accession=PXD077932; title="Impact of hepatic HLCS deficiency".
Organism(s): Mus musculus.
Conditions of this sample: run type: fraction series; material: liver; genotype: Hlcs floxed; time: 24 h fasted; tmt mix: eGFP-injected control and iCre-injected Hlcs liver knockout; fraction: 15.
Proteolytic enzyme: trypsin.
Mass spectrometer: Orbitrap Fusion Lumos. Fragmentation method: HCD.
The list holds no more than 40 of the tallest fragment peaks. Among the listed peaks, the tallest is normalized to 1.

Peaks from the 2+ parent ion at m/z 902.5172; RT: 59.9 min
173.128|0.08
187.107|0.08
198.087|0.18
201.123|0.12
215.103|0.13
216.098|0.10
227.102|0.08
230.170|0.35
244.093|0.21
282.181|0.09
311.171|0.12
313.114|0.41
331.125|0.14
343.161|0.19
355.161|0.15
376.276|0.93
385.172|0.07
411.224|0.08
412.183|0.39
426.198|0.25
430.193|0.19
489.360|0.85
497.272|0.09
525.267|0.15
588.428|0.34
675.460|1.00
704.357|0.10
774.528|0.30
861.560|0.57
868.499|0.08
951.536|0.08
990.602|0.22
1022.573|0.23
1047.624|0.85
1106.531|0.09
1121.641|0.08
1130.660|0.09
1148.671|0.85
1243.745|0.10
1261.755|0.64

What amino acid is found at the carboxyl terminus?
Lysine, K.

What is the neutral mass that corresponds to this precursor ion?
1803.020 Da, where the mass equals 2 times (m/z − 1.00728).

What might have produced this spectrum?
VDQSILTGESVSVIK[TMT6plex] (prob. 0.99)

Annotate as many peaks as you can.
376.276 y1, 489.360 y2, 588.428 y3, 675.460 y4, 774.528 y5, 861.560 y6, 990.602 y7, 1047.624 y8, 1148.671 y9, 1261.755 y10, 215.103 b2, 343.161 b3, 430.193 b4, 1130.660 y9-H2O, 1243.745 y10-H2O, 412.183 b4-H2O, 525.267 b5-H2O, 187.107 a2, 173.128 int. SI-CO, 198.087 int. QS-H2O, 201.123 int. SI, 216.098 int. QS, 244.093 int. DQ, 313.114 int. DQS-H2O, 331.125 int. DQS, 230.170 tag ion

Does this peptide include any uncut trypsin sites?
The peptide contains none.

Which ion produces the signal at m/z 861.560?
The identity of the m/z 861.560 peak is y6: the last 6 residues (SVSVIK), charge 1+.

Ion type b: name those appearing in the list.
b2, b3 and b4.

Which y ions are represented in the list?
y1, y2, y3, y4, y5, y6, y7, y8, y9 and y10.